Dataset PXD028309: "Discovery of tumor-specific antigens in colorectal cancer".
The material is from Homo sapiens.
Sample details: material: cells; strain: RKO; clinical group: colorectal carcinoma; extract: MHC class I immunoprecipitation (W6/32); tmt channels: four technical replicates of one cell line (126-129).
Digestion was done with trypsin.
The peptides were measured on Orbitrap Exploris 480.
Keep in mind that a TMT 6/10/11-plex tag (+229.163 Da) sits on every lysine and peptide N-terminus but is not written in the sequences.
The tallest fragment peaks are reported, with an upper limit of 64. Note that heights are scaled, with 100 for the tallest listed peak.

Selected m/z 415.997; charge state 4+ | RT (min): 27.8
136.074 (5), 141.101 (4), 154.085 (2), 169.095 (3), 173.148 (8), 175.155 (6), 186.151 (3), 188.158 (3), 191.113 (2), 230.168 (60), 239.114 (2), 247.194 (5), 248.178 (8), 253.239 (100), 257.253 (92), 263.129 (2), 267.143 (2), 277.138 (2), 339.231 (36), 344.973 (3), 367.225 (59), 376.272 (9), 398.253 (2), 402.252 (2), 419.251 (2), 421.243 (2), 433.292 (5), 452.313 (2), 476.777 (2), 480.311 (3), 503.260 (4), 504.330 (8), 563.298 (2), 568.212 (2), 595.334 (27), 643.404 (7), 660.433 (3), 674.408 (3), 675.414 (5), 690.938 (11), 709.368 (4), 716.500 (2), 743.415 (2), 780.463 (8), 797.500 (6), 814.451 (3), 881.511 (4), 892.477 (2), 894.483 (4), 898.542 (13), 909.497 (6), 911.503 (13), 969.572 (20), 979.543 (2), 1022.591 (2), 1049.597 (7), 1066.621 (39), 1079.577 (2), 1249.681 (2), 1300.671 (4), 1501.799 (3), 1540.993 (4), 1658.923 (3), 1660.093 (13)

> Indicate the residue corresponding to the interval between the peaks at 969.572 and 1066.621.
Peak-to-peak difference 97.049; matches proline (P), residue mass 97.053.

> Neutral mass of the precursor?
It comes to 1659.959 Da, via (m/z − 1.00728) × 4.

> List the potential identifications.
1. HIDPATHRQK (firm, 99%)

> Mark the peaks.
376.272: y1+, 504.330: y2+, 660.433: y3+, 797.500: y4+, 898.542: y5+, 969.572: y6+, 1066.621: y7+, 367.225: b1+, 480.311: b2+, 595.334: b3+, 643.404: y3-NH3+, 780.463: y4-NH3+, 881.511: y5-NH3+, 476.777: y6-NH3++, 1049.597: y7-NH3+, 339.231: a1+, 452.313: a2+, 563.298: int PATHR, 230.168: whole tag

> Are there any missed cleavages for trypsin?
1: after R8.

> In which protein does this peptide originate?
Fatty acid synthase (FASN, P49327), residues 1056 to 1065.

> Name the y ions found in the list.
y1, y2, y3, y4, y5, y6 and y7.